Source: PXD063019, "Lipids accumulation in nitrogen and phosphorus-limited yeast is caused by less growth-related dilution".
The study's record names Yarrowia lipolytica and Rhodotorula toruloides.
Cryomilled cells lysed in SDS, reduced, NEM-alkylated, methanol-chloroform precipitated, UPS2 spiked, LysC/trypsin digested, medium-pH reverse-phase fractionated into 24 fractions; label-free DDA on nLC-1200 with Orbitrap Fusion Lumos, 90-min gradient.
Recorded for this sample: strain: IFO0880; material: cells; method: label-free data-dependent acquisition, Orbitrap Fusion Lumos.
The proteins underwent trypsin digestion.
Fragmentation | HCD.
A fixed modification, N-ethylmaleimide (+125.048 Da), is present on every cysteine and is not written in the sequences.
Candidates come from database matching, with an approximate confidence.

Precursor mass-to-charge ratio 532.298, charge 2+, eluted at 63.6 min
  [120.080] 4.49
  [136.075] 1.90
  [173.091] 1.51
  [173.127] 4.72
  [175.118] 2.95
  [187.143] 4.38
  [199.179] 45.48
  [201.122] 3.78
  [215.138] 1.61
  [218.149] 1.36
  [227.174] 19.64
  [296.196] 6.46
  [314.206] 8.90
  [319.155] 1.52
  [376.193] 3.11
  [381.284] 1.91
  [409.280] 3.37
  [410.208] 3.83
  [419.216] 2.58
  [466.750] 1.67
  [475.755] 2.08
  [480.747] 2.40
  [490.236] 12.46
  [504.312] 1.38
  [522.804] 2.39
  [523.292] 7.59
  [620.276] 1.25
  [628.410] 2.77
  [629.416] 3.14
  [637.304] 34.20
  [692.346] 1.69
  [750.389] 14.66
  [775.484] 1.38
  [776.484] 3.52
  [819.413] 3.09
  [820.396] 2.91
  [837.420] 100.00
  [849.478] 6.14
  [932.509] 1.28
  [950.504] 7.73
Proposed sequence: LLSLFNSNR (near certain, 99%)
PTMs: none; Chemical formula: C47H78N14O14; Matched intensity: 89%; Backbone bonds with an ion: 7 of 8; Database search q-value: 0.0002; Neutral mass: 1062.581 Da; Order not fixed by the main ion series: S7-N8
Assigned peaks:
  175.118 y(1) +R
  376.193 y(3) +SN
  490.236 y(4) +N
  637.304 y(5) +F
  319.155 y(5)^2+
  750.389 y(6) +L
  837.420 y(7) +S
  419.216 y(7)^2+
  950.504 y(8) +L
  475.755 y(8)^2+
  227.174 b(2) +LL
  314.206 b(3) +S
  620.276 y(5)-NH3
  819.413 y(7)-H2O
  820.396 y(7)-NH3
  410.208 y(7)-H2O^2+
  466.750 y(8)-H2O^2+
  296.196 b(3)-H2O
  409.280 b(4)-H2O
  199.179 a(2)
  523.292 precursor-H2O^2+
  173.127 int(LS-CO)
  201.122 int(LS)
  120.080 imm(F)